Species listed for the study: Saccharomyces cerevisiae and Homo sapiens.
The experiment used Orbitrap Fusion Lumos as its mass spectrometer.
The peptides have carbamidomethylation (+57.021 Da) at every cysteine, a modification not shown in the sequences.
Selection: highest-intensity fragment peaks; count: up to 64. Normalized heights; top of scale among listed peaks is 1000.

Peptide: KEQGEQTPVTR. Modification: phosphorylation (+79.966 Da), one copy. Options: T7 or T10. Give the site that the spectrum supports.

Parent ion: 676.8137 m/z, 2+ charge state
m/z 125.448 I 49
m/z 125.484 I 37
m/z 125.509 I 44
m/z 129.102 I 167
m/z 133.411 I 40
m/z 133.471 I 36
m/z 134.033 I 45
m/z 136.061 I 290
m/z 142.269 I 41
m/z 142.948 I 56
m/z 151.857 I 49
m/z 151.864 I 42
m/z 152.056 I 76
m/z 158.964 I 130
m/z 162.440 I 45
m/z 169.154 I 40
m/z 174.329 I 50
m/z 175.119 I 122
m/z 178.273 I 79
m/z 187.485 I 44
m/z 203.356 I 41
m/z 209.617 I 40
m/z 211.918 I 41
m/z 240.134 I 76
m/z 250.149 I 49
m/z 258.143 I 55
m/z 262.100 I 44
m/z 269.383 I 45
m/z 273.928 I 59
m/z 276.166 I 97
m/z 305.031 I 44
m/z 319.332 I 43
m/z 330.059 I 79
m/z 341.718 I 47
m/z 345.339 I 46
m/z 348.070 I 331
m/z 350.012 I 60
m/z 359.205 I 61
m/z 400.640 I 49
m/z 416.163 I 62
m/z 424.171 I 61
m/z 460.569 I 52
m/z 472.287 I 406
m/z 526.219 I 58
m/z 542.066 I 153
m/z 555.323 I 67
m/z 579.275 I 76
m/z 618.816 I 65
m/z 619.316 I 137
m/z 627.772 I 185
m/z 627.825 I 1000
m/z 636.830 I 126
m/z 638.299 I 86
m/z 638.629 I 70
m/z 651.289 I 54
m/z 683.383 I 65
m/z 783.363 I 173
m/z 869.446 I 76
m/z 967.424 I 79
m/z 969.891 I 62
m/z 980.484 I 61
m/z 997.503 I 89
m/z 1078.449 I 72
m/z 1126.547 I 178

Supporting ion data: y_2 at 276.166 and y_4 at 472.287. Fit: T7, not T10. The site of modification is T7; the peptide is KEQGEQT[Phospho]PVTR.

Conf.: 99%
Peaks accounted for:
* 627.83 = p-98(2+)
* 472.29 = y_4
* 1126.55 = y_10-98
* 783.36 = b_7-98
* 175.12 = y_1
* 276.17 = y_2
* 997.50 = y_9-98
* 967.42 = y_8
* 240.13 = b_2-18
* 869.45 = y_8-98
* 1078.45 = y_9-17
* 555.32 = y_5-98
* 683.38 = y_6-98
* 258.14 = b_2